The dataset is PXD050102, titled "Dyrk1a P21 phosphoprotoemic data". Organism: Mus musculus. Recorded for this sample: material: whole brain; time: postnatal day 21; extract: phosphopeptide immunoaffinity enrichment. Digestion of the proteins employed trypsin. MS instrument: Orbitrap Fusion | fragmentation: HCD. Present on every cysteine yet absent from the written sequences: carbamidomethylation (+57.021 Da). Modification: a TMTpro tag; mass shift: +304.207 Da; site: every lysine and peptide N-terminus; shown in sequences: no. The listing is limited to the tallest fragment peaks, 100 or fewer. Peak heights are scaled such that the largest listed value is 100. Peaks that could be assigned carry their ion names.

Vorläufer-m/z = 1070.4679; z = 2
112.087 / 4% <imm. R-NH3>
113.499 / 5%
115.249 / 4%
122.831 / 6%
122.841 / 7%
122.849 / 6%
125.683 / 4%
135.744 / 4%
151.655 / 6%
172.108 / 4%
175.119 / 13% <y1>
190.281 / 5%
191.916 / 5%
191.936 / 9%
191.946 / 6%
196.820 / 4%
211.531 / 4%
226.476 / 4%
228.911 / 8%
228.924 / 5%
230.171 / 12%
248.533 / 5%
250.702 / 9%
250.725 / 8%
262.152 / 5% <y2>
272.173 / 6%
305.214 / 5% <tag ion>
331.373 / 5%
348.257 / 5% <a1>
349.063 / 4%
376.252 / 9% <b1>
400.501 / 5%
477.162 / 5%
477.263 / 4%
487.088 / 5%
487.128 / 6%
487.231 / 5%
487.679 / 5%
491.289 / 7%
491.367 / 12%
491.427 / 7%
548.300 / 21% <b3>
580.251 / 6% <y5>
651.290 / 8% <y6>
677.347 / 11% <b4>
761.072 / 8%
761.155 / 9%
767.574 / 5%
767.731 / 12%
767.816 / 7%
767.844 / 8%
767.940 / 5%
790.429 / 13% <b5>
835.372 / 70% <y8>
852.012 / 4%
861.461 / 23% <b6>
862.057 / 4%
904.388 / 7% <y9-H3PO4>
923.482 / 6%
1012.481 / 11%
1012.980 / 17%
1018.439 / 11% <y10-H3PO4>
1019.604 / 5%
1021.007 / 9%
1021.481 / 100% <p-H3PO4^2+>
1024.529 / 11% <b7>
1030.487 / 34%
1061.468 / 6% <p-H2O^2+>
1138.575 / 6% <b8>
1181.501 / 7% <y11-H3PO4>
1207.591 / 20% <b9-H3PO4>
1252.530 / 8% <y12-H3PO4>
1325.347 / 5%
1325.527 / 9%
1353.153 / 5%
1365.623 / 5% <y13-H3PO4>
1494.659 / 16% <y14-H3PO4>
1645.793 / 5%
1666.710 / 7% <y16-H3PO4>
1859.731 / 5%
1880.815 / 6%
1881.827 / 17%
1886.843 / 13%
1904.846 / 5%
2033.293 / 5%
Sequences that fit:
1. AGDELAYNS[Phospho]PSACASSR - 0.99
PTMs: phosphorylation on S9; Error: -2.4 ppm; Intensity explained: 48%; Bond coverage: 12 of 16; Protein: CDK2-associated and cullin domain-containing protein 1 (Cacul1, Q8R0X2); Location: 358-374; Organism: Mus musculus; Residues whose order the peaks leave open: G2-D3, P10-S11, C13-S15